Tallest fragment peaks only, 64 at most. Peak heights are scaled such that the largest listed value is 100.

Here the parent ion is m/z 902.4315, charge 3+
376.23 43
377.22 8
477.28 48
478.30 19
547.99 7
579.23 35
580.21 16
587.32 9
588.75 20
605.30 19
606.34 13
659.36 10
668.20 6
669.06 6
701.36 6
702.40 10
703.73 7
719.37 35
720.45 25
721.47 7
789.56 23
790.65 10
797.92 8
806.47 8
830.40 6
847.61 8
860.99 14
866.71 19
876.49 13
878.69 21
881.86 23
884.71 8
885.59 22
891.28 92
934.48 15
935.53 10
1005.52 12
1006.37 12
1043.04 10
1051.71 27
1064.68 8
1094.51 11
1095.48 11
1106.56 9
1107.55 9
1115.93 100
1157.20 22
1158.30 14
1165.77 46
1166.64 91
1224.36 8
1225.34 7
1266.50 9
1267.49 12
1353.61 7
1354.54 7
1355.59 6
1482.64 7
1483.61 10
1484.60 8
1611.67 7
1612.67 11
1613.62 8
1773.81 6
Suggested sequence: [TMT6plex]-TFTPLSEC[Carbamidomethyl]TSEEC[Carbamidomethyl]SQNQTK[TMT6plex] - very high
Mods: a TMT 6/10/11-plex tag on the N-terminus, carbamidomethylation on C8, carbamidomethylation on C13 and a TMT 6/10/11-plex tag on K19; Elemental formula: C106[13C]8H183N27[15N]2O42S2; Error: +0.0 ppm; Bonds covered: 14 of 18; Source protein: DNA replication licensing factor MCM7 (MCM7, P38132); Taxon: Saccharomyces cerevisiae
Fragment ions: 477.28 -> y2 | 1165.77 -> b18^2 | 376.23 -> y1 | 719.37 -> y4 | 579.23 -> b3 | 789.56 -> b5 | 605.30 -> y3 | 580.21 -> b3 isotope | 934.48 -> y6 | 876.49 -> b6 | 1005.52 -> b7 | 1094.51 -> y7 | 935.53 -> y6 isotope | 702.40 -> y4-NH3 | 790.65 -> b5 isotope | 659.36 -> b4-NH3 | 587.32 -> y3-H2O | 1266.50 -> b9 | 847.61 -> y5 | 377.22 -> y1 isotope | 806.47 -> b12^2 | 1354.54 -> b10 isotope | 1353.61 -> b10 | 547.99 -> y7^2 | 1482.64 -> b11 | 1611.67 -> b12 | 830.40 -> y5-NH3 | 701.36 -> y4-H2O

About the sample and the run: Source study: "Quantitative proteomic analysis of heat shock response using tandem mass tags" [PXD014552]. Source species: Saccharomyces cerevisiae. Sample conditions: run type: fraction series; method: TMT 2-plex, multinotch SPS-MS3, Orbitrap Fusion; fraction: super-fraction 12. Fragment masses are of low resolution, good to about 0.5 m/z.